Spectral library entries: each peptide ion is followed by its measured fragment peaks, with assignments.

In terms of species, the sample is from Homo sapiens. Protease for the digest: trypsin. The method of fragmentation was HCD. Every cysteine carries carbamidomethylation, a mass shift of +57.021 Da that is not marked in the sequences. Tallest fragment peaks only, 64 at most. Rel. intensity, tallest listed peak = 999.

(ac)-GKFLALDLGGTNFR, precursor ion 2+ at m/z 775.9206
101.072	90
110.072	168
116.071	219
120.081	507 [immonium F]
126.056	291
126.092	637
129.103	428
136.076	160
143.118	72
147.113	208
159.092	75
173.129	166
175.119	320 [y(1)]
183.150	89
195.088	74
201.124	87 [internal LD-CO]
211.107	78 [b(2)-NH3]
213.161	71
215.139	169
217.083	87
221.830	554
226.119	83
227.175	66
228.135	999 [b(2)]
229.119	68 [internal LD]
233.165	79 [internal FL-CO]
245.132	80
261.159	207 [internal FL]
263.139	154
284.139	189
313.187	75
316.151	191
320.125	82
330.166	256
341.219	66
375.203	744 [b(3)]
401.241	78
417.177	570
418.181	584
429.236	297
477.732	65
486.259	65
501.184	76
527.264	64
531.265	75
542.318	93
559.325	67 [b(5)]
594.301	86 [y(5)]
651.323	425 [y(6)]
764.407	576 [y(7)]
787.301	199
841.344	146
858.343	220
879.433	733 [y(8)]
898.366	563
982.549	81
992.519	618 [y(9)]
1009.467	176
1011.454	573
1063.555	942 [y(10)]
1124.532	251
1176.642	335 [y(11)]
1178.662	184
1323.712	377 [y(12)]
Match probability: 0.99

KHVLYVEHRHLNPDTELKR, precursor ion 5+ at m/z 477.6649
110.072	229 [immonium H]
120.081	22
129.102	999
136.076	179 [immonium Y]
175.119	263 [y(1)]
185.165	127 [internal VL-CO]
201.123	22
203.103	32 [internal TE-CO]
208.653	103 [y(3)^2+]
209.140	172 [internal HV-CO]
213.087	71 [internal PD]
213.159	64 [internal VL]
228.134	75 [internal LN]
231.098	66 [internal TE]
231.124	272
235.144	37
237.134	220 [internal HV]
239.094	26
249.135	139 [b(2)-NH3]
249.158	39 [internal LY-CO]
261.110	25
266.161	66 [b(2)]
277.155	21 [internal LY]
303.213	193 [y(2)]
323.698	89 [y(5)^2+]
327.132	21 [internal NPD]
332.209	62
347.221	20 [b(3)-H2O]
350.219	66 [internal HVL]
355.070	70
365.228	70 [b(3)]
371.108	29
378.213	20
416.299	290 [y(3)]
429.738	106 [y(7)^2+]
441.800	26
443.178	28 [internal PDTE]
448.253	25
451.275	21
459.812	96
464.965	20
479.270	179
495.833	107
506.280	22
513.279	37 [internal HVLY]
532.365	25
545.342	92 [y(4)]
605.272	74
611.316	61
641.374	76 [b(5)]
646.388	289 [y(5)]
658.355	33
699.868	32
704.340	88
724.332	22
736.743	24
761.415	68 [y(6)]
830.397	20
858.471	192 [y(7)]
1594.762	24
1628.315	20
1763.844	23
1781.452	24
2156.742	22
Match probability: 0.99